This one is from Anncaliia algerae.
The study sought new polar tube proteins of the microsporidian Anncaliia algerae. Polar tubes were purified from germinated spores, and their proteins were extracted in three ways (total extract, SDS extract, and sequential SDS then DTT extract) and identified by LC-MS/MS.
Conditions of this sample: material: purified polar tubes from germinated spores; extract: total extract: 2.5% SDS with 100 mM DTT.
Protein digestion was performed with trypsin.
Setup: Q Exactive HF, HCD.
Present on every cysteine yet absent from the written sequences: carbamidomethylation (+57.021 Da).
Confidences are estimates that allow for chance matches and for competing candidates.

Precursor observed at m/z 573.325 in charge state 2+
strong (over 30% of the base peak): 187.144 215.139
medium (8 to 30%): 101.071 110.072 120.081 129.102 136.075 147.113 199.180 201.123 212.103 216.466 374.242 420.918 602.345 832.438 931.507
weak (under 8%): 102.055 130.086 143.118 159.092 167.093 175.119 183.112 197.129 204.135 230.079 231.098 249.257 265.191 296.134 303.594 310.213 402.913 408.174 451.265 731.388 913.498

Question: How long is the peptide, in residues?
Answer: Residues: 10.

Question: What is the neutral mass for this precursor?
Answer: 1144.635 Da. Working: subtract the proton mass 1.00728 from the m/z, then multiply by 2.

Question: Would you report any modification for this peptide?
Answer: None to report.

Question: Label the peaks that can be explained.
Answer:
m/z 147.113: y1 +K
m/z 374.242: y3 +NL
m/z 602.345: y5 +LD
m/z 731.388: y6 +E
m/z 832.438: y7 +T
m/z 931.507: y8 +V
m/z 215.139: b2 +TL
m/z 129.102: y1-H2O
m/z 130.086: y1-NH3
m/z 913.498: y8-H2O
m/z 197.129: b2-H2O
m/z 187.144: a2
m/z 183.112: internal VT-H2O
m/z 201.123: internal VT
m/z 230.079: internal DN
m/z 231.098: internal TE
m/z 102.055: immonium E

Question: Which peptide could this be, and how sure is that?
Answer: TLVTELDNLK - firm

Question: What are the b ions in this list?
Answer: b2.

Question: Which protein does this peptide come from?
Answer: Sorting nexin/Vps5-like C-terminal domain-containing protein (H312_02974, A0A059EY26), residues 128 to 137.

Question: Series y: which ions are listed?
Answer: y1, y3, y5, y6, y7 and y8.

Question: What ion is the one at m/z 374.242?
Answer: At m/z 374.242: y3, corresponding to the last 3 residues (NLK), charge 1+.